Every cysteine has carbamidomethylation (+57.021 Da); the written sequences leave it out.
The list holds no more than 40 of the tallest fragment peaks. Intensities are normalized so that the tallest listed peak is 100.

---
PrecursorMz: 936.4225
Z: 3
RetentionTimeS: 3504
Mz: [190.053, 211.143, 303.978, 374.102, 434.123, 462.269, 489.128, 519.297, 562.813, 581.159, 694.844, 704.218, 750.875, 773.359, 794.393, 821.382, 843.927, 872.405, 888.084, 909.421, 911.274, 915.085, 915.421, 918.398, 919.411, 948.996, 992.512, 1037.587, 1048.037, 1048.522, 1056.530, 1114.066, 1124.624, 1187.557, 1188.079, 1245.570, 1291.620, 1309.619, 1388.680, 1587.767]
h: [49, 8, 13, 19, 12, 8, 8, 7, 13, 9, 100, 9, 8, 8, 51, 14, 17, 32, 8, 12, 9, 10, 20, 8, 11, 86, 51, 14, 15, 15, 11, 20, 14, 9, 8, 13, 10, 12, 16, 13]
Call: (ac)-M(ox)EDM(ox)DQSPLVSSSSDSPPRPQPAFK
Estimated probability: 99%
Precursor mass error: +1.1 ppm; Explained intensity: 61%; Backbone bonds with an ion: 12 of 24; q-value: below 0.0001; Protein: Reticulon (RTN4, F1N405); Species: Bos taurus; Measured neutral mass: 2806.246 Da; Order not shown by the fragments: E2-D3, P8-L9, S12-D15, P17-Q21, P22-K25
Peaks accounted for: 190.053 (b1); 211.143 (PL internal); 434.123 (b3); 462.269 (y4); 519.297 (y9(2+)); 562.813 (y10(2+)); 581.159 (b4); 750.875 (y14(2+)); 794.393 (y15(2+)); 843.927 (y16(2+)); 911.274 (b7); 915.085 (prec-64(3+)); 915.421 (prec-64(3+) isotope); 948.996 (y18(2+)); 992.512 (y19(2+)); 1037.587 (y9); 1048.037 (y20-17(2+)); 1056.530 (y20(2+)); 1114.066 (y21(2+)); 1124.624 (y10); 1187.557 (y22(2+)); 1309.619 (y24(2+)); 1587.767 (y15)

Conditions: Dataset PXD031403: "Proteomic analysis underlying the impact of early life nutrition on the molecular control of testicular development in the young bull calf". The specimen is from Bos taurus. Sample details: material: testes parenchyma. The peptides come from proteins digested with trypsin. Instrument: Q Exactive, HCD.